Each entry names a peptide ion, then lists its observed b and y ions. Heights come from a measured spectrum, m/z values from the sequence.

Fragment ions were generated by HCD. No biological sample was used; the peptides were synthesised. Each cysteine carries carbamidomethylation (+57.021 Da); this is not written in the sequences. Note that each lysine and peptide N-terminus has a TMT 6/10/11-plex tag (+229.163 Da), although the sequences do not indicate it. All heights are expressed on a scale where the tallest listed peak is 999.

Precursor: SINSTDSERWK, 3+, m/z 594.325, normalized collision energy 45
-----
376.276, 999 = y1
562.355, 639 = y2
317.202, 619 = b1
467.769, 490 = y5²⁺
544.329, 470 = b3
847.436, 380 = b6
430.286, 360 = b2
631.361, 210 = b4
359.732, 120 = y3²⁺
619.322, 80 = y8²⁺
610.309, 70 = b9²⁺
676.344, 60 = y9²⁺
934.531, 60 = y5
732.409, 50 = b5
1063.510, 50 = b8
1351.680, 50 = y9
424.253, 40 = y4²⁺
-----

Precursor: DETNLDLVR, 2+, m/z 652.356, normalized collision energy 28
-----
387.271, 999 = y3
917.441, 726 = b6
175.119, 454 = y1
345.197, 182 = b1
474.240, 182 = b2
1030.525, 182 = b7
689.330, 91 = b4
959.516, 91 = y8
1129.594, 91 = b8
-----

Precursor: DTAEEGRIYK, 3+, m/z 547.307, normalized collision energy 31
-----
433.276, 999 = y5²⁺
775.367, 420 = b5
497.798, 400 = y6²⁺
646.325, 320 = b4
539.339, 260 = y2
494.749, 210 = b7²⁺
648.361, 200 = y9²⁺
652.423, 180 = y3
376.276, 120 = y1
345.197, 90 = b1
517.282, 70 = b3
597.838, 50 = y8²⁺
632.822, 40 = b9²⁺
446.245, 30 = b2
832.389, 30 = b6
270.173, 20 = y2²⁺
551.291, 20 = b8²⁺
326.715, 10 = y3²⁺
562.319, 10 = y7²⁺
-----

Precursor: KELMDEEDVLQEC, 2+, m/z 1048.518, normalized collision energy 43
-----
724.871, 999 = b8²⁺
179.048, 330 = y1
602.836, 170 = b6²⁺
667.357, 160 = b7²⁺
587.428, 140 = b1
716.471, 140 = b2
1075.622, 120 = b5
1448.734, 90 = b8
829.555, 70 = b3
960.595, 40 = b4
1204.665, 30 = b6
308.091, 20 = y2
774.405, 20 = b9²⁺
1333.707, 20 = b7
-----

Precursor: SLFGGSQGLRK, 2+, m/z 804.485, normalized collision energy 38
-----
317.202, 999 = b1
376.276, 983 = y1
430.286, 774 = b2
1178.684, 500 = y9
1031.616, 467 = y8
577.355, 419 = b3
616.851, 274 = b10²⁺
1291.768, 258 = y10
634.376, 177 = b4
974.594, 145 = y7
691.398, 129 = b5
906.488, 129 = b7
963.510, 129 = b8
702.482, 113 = y4
778.430, 113 = b6
1232.695, 113 = b10
646.388, 97 = y10²⁺
532.377, 64 = y2
830.541, 64 = y5
1076.594, 64 = b9
487.801, 48 = y7²⁺
516.312, 48 = y8²⁺
589.846, 48 = y9²⁺
-----

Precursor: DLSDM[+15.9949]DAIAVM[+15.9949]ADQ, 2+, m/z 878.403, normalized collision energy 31
-----
993.440, 999 = b7
1106.524, 829 = b8
1177.561, 819 = b9
480.176, 440 = y4
922.403, 420 = b6
1276.629, 410 = b10
147.076, 350 = y1
262.103, 340 = y2
660.340, 330 = b4
579.244, 140 = y5
333.140, 120 = y3
458.281, 120 = b2
345.197, 90 = b1
650.281, 70 = y6
807.376, 70 = b5
545.313, 60 = b3
1423.665, 60 = b11
-----

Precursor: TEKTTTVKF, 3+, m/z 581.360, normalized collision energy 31
-----
706.432, 999 = y8²⁺
641.910, 929 = y7²⁺
560.834, 901 = b6²⁺
523.344, 860 = y2
723.460, 790 = y4
510.311, 749 = b5²⁺
610.369, 735 = b7²⁺
824.508, 569 = y5
459.787, 472 = b4²⁺
622.413, 458 = y3
460.260, 444 = b2
925.556, 430 = y6
409.263, 402 = b3²⁺
1219.730, 305 = b7
331.218, 291 = b1
1120.661, 194 = b6
166.086, 125 = y1
-----

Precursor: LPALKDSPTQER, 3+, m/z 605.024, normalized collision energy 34
-----
735.909, 999 = y11²⁺
717.353, 799 = y6
343.254, 689 = b1
548.860, 440 = b6²⁺
175.119, 390 = y1
592.376, 220 = b7²⁺
630.321, 140 = y5
832.380, 130 = y7
511.344, 120 = b3
755.456, 120 = b10²⁺
491.347, 90 = b5²⁺
687.383, 90 = y10²⁺
819.977, 90 = b11²⁺
651.864, 80 = y9²⁺
691.426, 80 = b9²⁺
595.322, 50 = y8²⁺
624.428, 50 = b4
304.162, 30 = y2
432.220, 30 = y3
1189.637, 30 = y8
1470.811, 30 = y11
440.307, 20 = b2
533.268, 20 = y4
1373.759, 20 = y10
1302.721, 10 = y9
-----

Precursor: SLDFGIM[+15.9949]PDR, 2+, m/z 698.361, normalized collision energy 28
-----
545.313, 999 = b3
175.119, 769 = y1
749.403, 470 = b5
862.487, 430 = b6
317.202, 220 = b1
851.408, 210 = y7
387.199, 150 = y3
692.382, 140 = b4
430.286, 120 = b2
1009.523, 120 = b7
1221.602, 90 = b9
704.340, 30 = y6
966.435, 30 = y8
1079.519, 30 = y9
534.234, 10 = y4
-----

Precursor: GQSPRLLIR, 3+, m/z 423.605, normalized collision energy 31
-----
491.306, 999 = b7²⁺
175.119, 889 = y1
547.848, 749 = b8²⁺
491.811, 549 = y8²⁺
514.371, 529 = y4
502.282, 519 = b3
415.250, 460 = b2
401.287, 340 = y3
378.222, 310 = b5²⁺
434.764, 290 = b6²⁺
288.203, 160 = y2
384.266, 160 = y6²⁺
287.192, 90 = b1
981.604, 50 = b7
427.782, 40 = y7²⁺
257.689, 20 = y4²⁺
982.616, 20 = y8
201.147, 10 = y3²⁺
-----

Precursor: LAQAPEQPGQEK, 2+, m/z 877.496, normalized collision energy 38
-----
787.451, 999 = y5
542.350, 919 = b3
613.387, 589 = b4
343.254, 509 = b1
414.291, 460 = b2
1141.605, 400 = y8
376.276, 330 = y1
967.541, 230 = b7
505.318, 160 = y2
839.482, 150 = b6
1212.642, 100 = y9
690.398, 90 = y4
915.510, 90 = y6
633.377, 70 = y3
1044.552, 40 = y7
1411.738, 40 = y11
1340.701, 20 = y10
1378.716, 20 = b11
571.306, 10 = y8²⁺
706.373, 10 = y11²⁺
710.440, 10 = b5
1121.615, 10 = b9
1249.674, 10 = b10
-----

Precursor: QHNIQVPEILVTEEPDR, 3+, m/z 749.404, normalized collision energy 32
-----
425.740, 999 = b5²⁺
1297.663, 906 = y11
305.169, 871 = b3²⁺
361.711, 558 = b4²⁺
850.473, 476 = b5
845.400, 383 = y7
949.542, 383 = b6
746.332, 372 = y6
722.415, 360 = b4
958.484, 349 = y8
475.274, 267 = b6²⁺
609.331, 267 = b3
387.199, 221 = y3
175.119, 197 = y1
495.288, 197 = b2
1071.568, 186 = y9
516.241, 139 = y4
588.322, 128 = b8²⁺
1200.611, 105 = y10
645.284, 93 = y5
248.147, 70 = b2²⁺
358.229, 70 = b1
1396.732, 70 = y12
644.864, 35 = b9²⁺
649.335, 35 = y11²⁺
1175.637, 23 = b8
523.801, 12 = b7²⁺
701.406, 12 = b10²⁺
1524.790, 12 = y13
-----

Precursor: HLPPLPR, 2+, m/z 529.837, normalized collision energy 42
-----
480.313, 999 = b2
367.229, 989 = b1
579.361, 769 = y5
175.119, 470 = y1
692.445, 260 = y6
272.172, 240 = y2
482.309, 130 = y4
787.503, 50 = b5
385.256, 40 = y3
577.366, 30 = b3
290.184, 20 = y5²⁺
337.713, 20 = b4²⁺
-----

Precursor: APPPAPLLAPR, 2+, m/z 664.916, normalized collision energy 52
-----
301.207, 999 = b1
272.172, 500 = y2
175.119, 480 = y1
398.260, 300 = b2
456.293, 220 = y4
663.403, 220 = b5
666.430, 220 = y6
343.209, 200 = y3
834.520, 200 = y8
333.719, 100 = y6²⁺
569.377, 100 = y5
737.467, 80 = y7
931.572, 80 = y9
1028.625, 50 = y10
466.290, 30 = y9²⁺
495.313, 10 = b3
-----